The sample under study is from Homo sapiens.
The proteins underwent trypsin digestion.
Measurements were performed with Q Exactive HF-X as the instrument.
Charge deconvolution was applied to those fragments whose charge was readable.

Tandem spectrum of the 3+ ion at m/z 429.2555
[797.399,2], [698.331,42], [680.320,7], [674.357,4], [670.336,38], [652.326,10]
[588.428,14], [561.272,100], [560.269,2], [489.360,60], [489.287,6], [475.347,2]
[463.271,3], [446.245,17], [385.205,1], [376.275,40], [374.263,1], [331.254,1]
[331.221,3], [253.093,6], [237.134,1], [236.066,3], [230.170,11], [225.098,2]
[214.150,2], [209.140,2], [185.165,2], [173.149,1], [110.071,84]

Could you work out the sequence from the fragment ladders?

With m/z 429.2555 and charge 3+, the precursor has a neutral mass of 1284.745 Da.

Start at 19.018 (water plus a proton) and follow the y series from the C-terminus:
y1 376.275: +357.257 = K(+229.16)
y2 489.360: +113.085 = L/I
y3 588.428: +99.068 = V
From the last y ion up to MH+: 697.32 = an unassigned stretch

For the b series, read from the N-terminus and start from a proton (1.007):
b1 331.221: +330.214 = T with the terminal +229.16
b2 446.245: +115.024 = D
b3 561.272: +115.027 = D
b4 698.331: +137.059 = H
b5 797.399: +99.068 = V
Last b ion to MH+ minus water: 470.34 = possibly K(+229.16) + L/I

The assignment is [TMT6plex]-TDDHVIK[TMT6plex], and calculation gives its mass as 1284.744 Da. The steps do not tell L from I, so the letters chosen there are not shown by the ladders.

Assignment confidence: 99%
Peak annotations: y1 at 376.28; y2 at 489.36; y3 at 588.43; b1 at 331.22; b2 at 446.25; b3 at 561.27; b4 at 698.33; b5 at 797.40; b4-H2O at 680.32; a4 at 670.34; internal HV-CO at 209.14; internal DH-CO at 225.10; internal HV at 237.13; internal DH at 253.09; H immonium at 110.07; tag ion at 230.17